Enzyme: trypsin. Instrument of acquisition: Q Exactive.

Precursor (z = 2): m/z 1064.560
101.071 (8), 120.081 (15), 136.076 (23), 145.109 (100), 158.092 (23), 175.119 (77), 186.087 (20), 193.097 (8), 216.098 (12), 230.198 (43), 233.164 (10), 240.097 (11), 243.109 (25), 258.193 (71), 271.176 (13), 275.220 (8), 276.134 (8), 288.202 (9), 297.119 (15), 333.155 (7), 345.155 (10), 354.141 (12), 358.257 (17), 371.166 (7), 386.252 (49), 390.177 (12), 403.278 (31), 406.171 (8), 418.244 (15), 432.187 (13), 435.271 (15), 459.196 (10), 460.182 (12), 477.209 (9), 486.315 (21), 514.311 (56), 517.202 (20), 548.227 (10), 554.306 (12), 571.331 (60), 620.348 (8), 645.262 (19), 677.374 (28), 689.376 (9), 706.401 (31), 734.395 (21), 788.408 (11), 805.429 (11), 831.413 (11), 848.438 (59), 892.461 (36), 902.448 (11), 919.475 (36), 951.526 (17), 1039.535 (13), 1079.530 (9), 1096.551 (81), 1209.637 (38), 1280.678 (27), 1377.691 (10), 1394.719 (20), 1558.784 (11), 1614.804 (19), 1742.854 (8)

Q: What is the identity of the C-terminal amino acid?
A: Arginine, written R.

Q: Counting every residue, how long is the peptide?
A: Number of residues: 18.

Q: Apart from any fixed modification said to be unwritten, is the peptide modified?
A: Yes, this peptide carries an iTRAQ 4-plex tag on the N-terminus.

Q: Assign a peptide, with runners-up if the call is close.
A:
- (itraq4)-LQQGYNAIGFSQGGQFLR | high

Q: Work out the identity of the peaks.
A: 101.071 is imm Q; 120.081 is imm F; 136.076 is imm Y; 145.109 is cleaved tag; 158.092 is y_1-NH3; 175.119 is y_1; 186.087 is internal QG; 216.098 is internal SQ; 230.198 is a_1; 243.109 is internal QGG; 258.193 is b_1; 271.176 is y_2-NH3; 276.134 is internal QF; 288.202 is y_2; 333.155 is internal GQF; 358.257 is a_2; 371.166 is internal QGGQ; 386.252 is b_2; 390.177 is internal GGQF; 406.171 is internal GYNA; 418.244 is y_3-NH3; 435.271 is y_3; 477.209 is internal QQGY; 486.315 is a_3; 514.311 is b_3; 554.306 is b_4-NH3; 571.331 is b_4; 620.348 is y_5; 677.374 is y_6; 706.401 is a_5; 734.395 is b_5; 788.408 is y_7-NH3; 805.429 is y_7; 831.413 is b_6-NH3; 848.438 is b_6; 892.461 is y_8; 902.448 is b_7-NH3; 919.475 is b_7; 1039.535 is y_9; 1079.530 is y_10-NH3; 1096.551 is y_10; 1209.637 is y_11; 1280.678 is y_12; 1377.691 is y_13-NH3; 1394.719 is y_13; 1614.804 is y_15; 1742.854 is y_16

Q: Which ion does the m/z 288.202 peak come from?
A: m/z 288.202 is assigned as y_2, that is, the last 2 residues (LR), charge 1+.

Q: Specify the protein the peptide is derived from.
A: Palmitoyl-protein thioesterase 1 (Ppt1, O88531), residues 105 to 122.